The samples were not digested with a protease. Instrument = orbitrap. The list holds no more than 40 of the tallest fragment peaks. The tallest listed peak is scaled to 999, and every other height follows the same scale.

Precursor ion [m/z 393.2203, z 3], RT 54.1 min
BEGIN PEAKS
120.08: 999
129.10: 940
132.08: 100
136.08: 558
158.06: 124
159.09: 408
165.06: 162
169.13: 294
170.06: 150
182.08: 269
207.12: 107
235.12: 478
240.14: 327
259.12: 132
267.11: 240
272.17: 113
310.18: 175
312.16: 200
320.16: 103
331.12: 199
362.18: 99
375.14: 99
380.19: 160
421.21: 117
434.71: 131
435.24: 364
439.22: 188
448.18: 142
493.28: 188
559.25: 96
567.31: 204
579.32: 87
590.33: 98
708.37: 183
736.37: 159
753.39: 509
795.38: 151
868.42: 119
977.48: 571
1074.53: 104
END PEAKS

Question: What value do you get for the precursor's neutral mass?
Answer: 1176.639 Da = 3 × (m/z − 1.00728).

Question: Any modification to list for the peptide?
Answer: The answer is no.

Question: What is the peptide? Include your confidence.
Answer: HEILLHPRY, probability 95%

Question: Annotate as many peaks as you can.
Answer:
182.08: y1
435.24: y3
267.11: b2
380.19: b3
493.28: b4
362.18: b3-H2O
136.08: Y immonium
Likely interfering peptide: NPVDWKEKY [z=3] - y2 310.18, y3 439.22, y4 567.31, y5 753.39, y6 868.42